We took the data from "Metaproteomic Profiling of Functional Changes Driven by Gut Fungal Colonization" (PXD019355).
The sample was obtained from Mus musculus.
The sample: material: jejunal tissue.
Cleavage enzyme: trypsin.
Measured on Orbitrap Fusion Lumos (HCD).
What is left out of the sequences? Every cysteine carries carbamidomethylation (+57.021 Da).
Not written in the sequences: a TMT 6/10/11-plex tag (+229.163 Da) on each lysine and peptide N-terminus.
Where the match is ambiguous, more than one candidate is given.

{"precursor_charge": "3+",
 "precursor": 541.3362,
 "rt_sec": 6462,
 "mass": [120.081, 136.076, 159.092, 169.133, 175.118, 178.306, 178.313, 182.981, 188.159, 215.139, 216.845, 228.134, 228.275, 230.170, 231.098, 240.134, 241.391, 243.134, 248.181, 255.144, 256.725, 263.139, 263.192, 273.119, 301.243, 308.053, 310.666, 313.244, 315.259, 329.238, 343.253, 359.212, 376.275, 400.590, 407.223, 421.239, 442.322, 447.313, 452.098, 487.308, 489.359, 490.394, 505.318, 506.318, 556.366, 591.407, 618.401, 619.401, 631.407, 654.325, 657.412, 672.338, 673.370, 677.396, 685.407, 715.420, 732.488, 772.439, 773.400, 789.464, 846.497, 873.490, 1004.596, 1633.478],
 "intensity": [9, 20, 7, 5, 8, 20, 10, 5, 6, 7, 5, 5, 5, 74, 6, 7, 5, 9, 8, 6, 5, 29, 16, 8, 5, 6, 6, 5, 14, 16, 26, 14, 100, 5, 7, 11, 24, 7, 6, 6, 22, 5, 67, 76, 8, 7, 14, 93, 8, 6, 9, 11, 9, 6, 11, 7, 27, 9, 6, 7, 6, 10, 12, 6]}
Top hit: LYLITGNLEK (almost certain, 99%)
Modifications: only the fixed ones; Chemical formula: C70[13C]8H130N14[15N]2O20; Error: +0.7 ppm; Matched intensity: 61%; Bond coverage: 8 of 9; Protein: Coatomer subunit alpha (Copa, Q8CIE6); Protein's organism: Mus musculus; Neutral mass: 1620.987 Da; Peptide ends: one end was not made by the enzyme
Peak identities:
- 376.28: y1+
- 505.32: y2+
- 618.40: y3+
- 789.46: y5+
- 343.25: b1+
- 506.32: b2+
- 619.40: b3+
- 732.49: b4+
- 1004.60: b7+
- 487.31: y2-H2O+
- 715.42: y4-NH3+
- 772.44: y5-NH3+
- 873.49: y6-NH3+
- 315.26: a1+
- 591.41: a3+
- 215.14: int. IT
- 228.13: int. NL
- 243.13: int. LE
- 273.12: int. TGN
- 136.08: imm(Y)
- 230.17: whole tag